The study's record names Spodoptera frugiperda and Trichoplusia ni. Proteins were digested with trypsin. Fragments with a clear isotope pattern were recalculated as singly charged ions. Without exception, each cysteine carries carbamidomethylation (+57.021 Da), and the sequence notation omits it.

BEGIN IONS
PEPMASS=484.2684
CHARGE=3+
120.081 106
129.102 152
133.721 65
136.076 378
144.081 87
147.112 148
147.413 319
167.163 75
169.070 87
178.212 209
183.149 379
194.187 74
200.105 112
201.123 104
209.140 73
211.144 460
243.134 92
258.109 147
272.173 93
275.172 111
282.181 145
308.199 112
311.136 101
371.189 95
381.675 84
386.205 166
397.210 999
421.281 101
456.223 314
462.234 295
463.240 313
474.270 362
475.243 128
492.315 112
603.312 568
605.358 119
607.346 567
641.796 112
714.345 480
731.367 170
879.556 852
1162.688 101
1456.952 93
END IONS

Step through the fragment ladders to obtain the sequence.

The precursor sits at m/z 484.2684 with charge 3+, so the neutral mass is 1449.783 Da.

y fragments, read from the C-terminus, starting with one water and one proton (19.018):
y1 147.112: +128.094 = K
y2 275.172: +128.060 = Q
y4 474.270: +199.098 = a gap (could be A + Q, in either order)
y5 603.312: +129.042 = E
y6 731.367: +128.055 = Q
Gap from the last y ion to MH+: 719.42 = residues not identified by this step

b ions in order from the N-terminus, measured from a proton (1.007):
b2 211.144: +210.137 = a gap (could be L/I + P, in either order)
b3 308.199: +97.055 = P
b4 421.281: +113.082 = L/I
b5 492.315: +71.034 = A
b6 607.346: +115.031 = D

Given the precursor mass, the b ion at 607.346 and the y ion at 731.367 break bonds that are 113.08 apart: L/I

These singly charged ions give only part of the sequence: <210.137>PLADLQE<199.098>QK. I and L are not distinguished.

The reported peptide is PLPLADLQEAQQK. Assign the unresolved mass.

210.137 Da is PL, whose residues add up to 210.137.
199.098 Da is AQ, whose residues add up to 199.096.
Peptide mass: 1449.783 Da (calculated).

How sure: near certain
Ions assigned:
y1: 147.112
y2: 275.172
y4: 474.270
y5: 603.312
y6: 731.367
b2: 211.144
b3: 308.199
b4: 421.281
b5: 492.315
b6: 607.346
y1-H2O: 129.102
y3-NH3: 386.205
y6-NH3: 714.345
a2: 183.149
PLA internal: 282.181
PLAD internal: 397.210